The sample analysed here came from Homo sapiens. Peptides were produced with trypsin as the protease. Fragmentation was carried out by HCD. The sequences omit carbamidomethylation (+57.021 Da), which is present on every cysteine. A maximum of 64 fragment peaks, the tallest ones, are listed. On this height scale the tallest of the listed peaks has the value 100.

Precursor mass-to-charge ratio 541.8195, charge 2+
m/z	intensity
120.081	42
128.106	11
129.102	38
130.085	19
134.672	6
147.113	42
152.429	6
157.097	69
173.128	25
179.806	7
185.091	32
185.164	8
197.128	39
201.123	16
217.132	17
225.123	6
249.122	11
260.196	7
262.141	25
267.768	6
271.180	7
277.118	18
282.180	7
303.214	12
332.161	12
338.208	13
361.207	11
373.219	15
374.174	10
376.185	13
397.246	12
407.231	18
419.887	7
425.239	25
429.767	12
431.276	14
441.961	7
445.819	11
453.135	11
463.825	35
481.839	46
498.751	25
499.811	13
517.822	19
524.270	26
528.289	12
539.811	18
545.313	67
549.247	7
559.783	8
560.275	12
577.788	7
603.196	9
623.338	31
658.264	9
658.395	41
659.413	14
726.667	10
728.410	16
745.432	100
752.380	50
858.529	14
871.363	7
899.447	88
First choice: (pyro)-QILSLNQRK
Confidence: high
Alternatives: none
Modifications: cyclisation to pyroglutamate on the N-terminus; Formula: C47H83N15O14; Calculated mass: 1081.6244 Da; Precursor error: +0.1 ppm; Backbone bonds with an ion: 7 of 8; Protein: Nesprin-2 (SYNE2, Q8WXH0); Protein's organism: Homo sapiens; Observed mass: 1081.624 Da; Residues whose order the peaks leave open: Q1-I2
What each peak is:
745.432  y6
545.313  y4
147.113  y1
658.395  y5
197.128  a2
129.102  y1-H2O
425.239  b4
130.085  y1-NH3
407.231  b4-H2O
728.410  y6-NH3
373.219  y6²⁺
431.276  y3
338.208  b3
303.214  y2
429.767  y7²⁺
528.289  y4-NH3
397.246  a4
225.123  b2